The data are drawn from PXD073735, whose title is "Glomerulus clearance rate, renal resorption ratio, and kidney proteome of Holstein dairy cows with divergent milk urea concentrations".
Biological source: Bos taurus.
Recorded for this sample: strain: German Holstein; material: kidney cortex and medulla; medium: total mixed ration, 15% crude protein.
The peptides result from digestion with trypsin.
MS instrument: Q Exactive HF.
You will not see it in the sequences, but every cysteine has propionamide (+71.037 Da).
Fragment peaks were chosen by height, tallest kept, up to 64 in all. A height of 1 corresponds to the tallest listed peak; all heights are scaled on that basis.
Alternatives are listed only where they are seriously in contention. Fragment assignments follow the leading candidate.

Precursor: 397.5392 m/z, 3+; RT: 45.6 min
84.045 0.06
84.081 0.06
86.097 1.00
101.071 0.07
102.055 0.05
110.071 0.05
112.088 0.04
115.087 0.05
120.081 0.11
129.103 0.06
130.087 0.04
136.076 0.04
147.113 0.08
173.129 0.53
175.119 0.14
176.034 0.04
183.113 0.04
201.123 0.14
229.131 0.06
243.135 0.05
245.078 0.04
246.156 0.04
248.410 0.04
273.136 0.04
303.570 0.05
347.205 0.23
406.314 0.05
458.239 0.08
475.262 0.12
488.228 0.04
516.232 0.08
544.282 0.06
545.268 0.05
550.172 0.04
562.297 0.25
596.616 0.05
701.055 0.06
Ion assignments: E-H2O immonium = 84.045 | L/I immonium = 86.097 | Q immonium = 101.071 | E immonium = 102.055 | R-NH3 immonium = 112.088 | a2 = 173.129 | y1 = 175.119 | b2-H2O = 183.113 | b2 = 201.123 | y2-NH3 = 229.131 | internal LE = 243.135 | internal ED = 245.078 | y2 = 246.156 | y5-NH3(2+) = 273.136 | y3 = 347.205 | y4-NH3 = 458.239 | y4 = 475.262 | b5 = 516.232 | y5-H2O = 544.282 | y5-NH3 = 545.268 | y5 = 562.297
Interpretation: SLEDALSQTAR 99%
Modified residues: none
Chemical formula: C48H83N15O20
Theoretical neutral mass: 1189.5939 Da
Precursor error: +1.6 ppm
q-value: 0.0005
From protein: MICOS complex subunit MIC60 (IMMT, F1MXX0)
Taxon: Bos taurus
Observed mass: 1189.596 Da